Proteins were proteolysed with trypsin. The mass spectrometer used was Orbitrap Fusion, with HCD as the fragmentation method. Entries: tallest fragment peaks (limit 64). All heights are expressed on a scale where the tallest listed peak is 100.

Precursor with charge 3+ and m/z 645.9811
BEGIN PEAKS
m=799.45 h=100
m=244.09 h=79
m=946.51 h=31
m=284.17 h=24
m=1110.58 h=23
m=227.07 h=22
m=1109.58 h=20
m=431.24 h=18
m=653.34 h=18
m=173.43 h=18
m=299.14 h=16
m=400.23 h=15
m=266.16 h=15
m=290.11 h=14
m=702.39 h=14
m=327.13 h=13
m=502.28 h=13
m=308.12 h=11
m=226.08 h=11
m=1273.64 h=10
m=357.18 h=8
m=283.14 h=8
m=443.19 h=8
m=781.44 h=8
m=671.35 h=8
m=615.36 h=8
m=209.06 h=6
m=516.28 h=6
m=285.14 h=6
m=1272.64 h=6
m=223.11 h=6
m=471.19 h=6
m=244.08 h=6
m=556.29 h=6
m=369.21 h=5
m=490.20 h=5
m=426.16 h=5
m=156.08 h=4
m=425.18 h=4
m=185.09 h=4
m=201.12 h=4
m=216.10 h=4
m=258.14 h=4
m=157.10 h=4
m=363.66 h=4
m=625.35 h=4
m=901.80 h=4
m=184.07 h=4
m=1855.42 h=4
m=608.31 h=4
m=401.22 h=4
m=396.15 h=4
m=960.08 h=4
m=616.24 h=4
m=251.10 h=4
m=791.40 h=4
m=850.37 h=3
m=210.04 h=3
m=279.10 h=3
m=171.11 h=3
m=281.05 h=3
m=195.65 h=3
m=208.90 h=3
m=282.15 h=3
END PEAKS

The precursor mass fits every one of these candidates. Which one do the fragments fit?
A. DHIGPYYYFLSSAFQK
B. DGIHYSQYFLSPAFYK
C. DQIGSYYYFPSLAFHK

C, namely DQIGSYYYFPSLAFHK. Number of matched b and y ions: 0 for A, 1 for B and 12 for C.

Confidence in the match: 98%
Annotation: 157.10 internal PS-CO, 171.11 internal IG, 185.09 internal PS, 201.12 internal SL, 216.10 a2, 223.11 internal SY-CO, 226.08 b2-H2O, 227.07 b2-NH3, 244.09 b2, 251.10 internal SY, 258.14 internal IGS, 266.16 y2-H2O, 284.17 y2, 285.14 internal FH, 290.11 internal GSY-H2O, 299.14 internal YY-CO, 308.12 internal GSY, 327.13 internal YY, 357.18 b3, 369.21 internal PSLA, 400.23 y7 2+, 431.24 y3, 471.19 internal GSYY, 490.20 internal YYY, 502.28 y4, 516.28 internal PSLAF, 615.36 y5, 653.34 internal PSLAFH, 702.39 y6, 781.44 y7-H2O, 799.45 y7, 946.51 y8, 1109.58 y9, 1110.58 y9 isotope, 1272.64 y10